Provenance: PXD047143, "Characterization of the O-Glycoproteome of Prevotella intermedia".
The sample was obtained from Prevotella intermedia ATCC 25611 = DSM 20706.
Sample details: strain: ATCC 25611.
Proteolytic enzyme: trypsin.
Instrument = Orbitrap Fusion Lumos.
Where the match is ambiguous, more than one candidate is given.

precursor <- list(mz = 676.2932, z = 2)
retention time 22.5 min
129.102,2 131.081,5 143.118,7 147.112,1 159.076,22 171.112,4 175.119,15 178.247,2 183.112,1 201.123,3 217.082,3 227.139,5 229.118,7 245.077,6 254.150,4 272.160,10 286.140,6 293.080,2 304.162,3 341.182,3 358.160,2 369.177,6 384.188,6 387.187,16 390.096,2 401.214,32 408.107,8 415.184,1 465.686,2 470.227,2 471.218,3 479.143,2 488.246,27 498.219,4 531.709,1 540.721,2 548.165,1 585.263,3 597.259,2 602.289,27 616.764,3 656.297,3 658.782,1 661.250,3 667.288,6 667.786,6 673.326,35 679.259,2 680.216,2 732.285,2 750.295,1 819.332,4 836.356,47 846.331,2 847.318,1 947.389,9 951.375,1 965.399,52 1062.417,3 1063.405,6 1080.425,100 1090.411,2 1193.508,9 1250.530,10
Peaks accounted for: y1 +R (175.119) | y2 +E (304.162) | y3 +P (401.214) | y4 +S (488.246) | y5 +N (602.289) | y6 +A (673.326) | y7 +M(diox) (836.356) | y8 +E (965.399) | y9 +D (1080.425) | y9²⁺ (540.721) | y10 +L (1193.508) | y10²⁺ (597.259) | y11 +G (1250.530) | b2 +TG (159.076) | b3 +L (272.160) | b4 +D (387.187) | b6 +EM(diox) (679.259) | b7 +A (750.295) | b9 +NS (951.375) | y3-NH3 (384.188) | y4-NH3 (471.218) | y5-NH3 (585.263) | y6-NH3 (656.297) | y7-NH3 (819.332) | y8-H2O (947.389) | y9-H2O (1062.417) | y9-NH3 (1063.405) | y9-H2O²⁺ (531.709) | y11-H2O²⁺ (616.764) | b3-H2O (254.150) | b4-H2O (369.177) | b5-H2O (498.219) | b6-H2O (661.250) | b7-H2O (732.285) | b8-H2O (846.331) | b8-NH3 (847.318) | a2 (131.081) | precursor-H2O²⁺ (667.288) | precursor-NH3²⁺ (667.786) | internal GL-CO (143.118) | internal GL (171.112) | internal LD-CO (201.123) | internal DE-CO (217.082) | internal LD (229.118) | internal DE (245.077) | internal GLD (286.140) | internal EM(diox) (293.080) | internal LDE (358.160) | internal DEM(diox)-H2O (390.096) | internal DEM(diox) (408.107) | internal GLDE (415.184) | internal DEM(diox)A (479.143)
Sequence: TGLDEM(diox)ANSPER 0.90
Modifications: dioxidation on M6; Molecular formula: C52H86N16O24S; Intensity explained: 96%; Bonds covered: 11 of 11; Precursor neutral mass: 1350.572 Da; Residues whose order the peaks leave open: none